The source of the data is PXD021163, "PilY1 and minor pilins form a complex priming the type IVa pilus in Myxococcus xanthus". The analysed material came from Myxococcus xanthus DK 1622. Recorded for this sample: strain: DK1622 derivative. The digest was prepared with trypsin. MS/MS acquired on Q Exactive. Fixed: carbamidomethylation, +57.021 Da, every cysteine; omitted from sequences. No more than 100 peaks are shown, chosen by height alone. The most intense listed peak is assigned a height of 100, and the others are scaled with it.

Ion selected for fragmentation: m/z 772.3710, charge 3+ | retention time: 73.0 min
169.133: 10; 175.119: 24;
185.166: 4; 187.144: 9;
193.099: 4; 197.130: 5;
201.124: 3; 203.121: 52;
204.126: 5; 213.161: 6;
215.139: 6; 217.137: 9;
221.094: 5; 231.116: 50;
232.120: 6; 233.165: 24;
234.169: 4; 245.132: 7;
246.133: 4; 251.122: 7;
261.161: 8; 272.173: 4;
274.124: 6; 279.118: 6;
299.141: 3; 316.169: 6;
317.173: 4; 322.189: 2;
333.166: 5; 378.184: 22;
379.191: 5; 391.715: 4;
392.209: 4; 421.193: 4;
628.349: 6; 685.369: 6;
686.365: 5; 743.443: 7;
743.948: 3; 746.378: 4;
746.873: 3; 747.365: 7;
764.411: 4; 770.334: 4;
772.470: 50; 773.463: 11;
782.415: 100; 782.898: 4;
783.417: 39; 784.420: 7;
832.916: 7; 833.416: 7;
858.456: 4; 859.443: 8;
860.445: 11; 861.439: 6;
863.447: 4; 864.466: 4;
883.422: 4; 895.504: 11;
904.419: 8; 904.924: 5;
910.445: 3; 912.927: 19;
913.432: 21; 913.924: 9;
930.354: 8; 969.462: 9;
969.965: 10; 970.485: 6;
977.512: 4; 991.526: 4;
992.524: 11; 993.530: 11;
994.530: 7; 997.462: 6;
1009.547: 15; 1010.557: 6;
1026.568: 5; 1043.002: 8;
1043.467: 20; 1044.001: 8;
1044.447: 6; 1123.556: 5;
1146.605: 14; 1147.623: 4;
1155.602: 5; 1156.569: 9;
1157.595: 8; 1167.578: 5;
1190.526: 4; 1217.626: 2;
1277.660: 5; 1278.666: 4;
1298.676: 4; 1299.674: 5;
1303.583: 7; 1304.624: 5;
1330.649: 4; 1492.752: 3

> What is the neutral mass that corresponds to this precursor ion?
2314.091 Da, calculated as (m/z − 1.00728) × 3.

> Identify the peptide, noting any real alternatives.
- VMFICTANTMHNIPGPLQDR	very likely, 90%

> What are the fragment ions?
175.12 y(1)
628.35 y(5)
685.37 y(6)
782.42 y(7)
391.72 y(7) 2+
895.50 y(8)
1009.55 y(9)
1146.61 y(10)
1277.66 y(11)
1492.75 y(13)
832.92 y(15) 2+
912.93 y(16) 2+
969.46 y(17) 2+
1043.00 y(18) 2+
231.12 b(2)
378.18 b(3)
764.41 y(7)-H2O
991.53 y(9)-H2O
992.52 y(9)-NH3
904.42 y(16)-NH3 2+
203.12 a(2)
233.17 int(FI-CO)
251.12 int(MF-CO)
261.16 int(FI)
274.12 int(IC)
279.12 int(MF)
421.19 int(FIC)
204.13 a(2) isotope
232.12 b(2) isotope
234.17 int(FI-CO) isotope
379.19 b(3) isotope
783.42 y(7) isotope
784.42 y(7) 2nd isotope
833.42 y(15) 2+ isotope
904.92 y(16)-NH3 2+ isotope
913.43 y(16) 2+ isotope
969.97 y(17) 2+ isotope
993.53 y(9)-NH3 isotope
994.53 y(9)-NH3 2nd isotope
1010.56 y(9) isotope
1278.67 y(11) isotope

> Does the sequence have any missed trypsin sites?
None.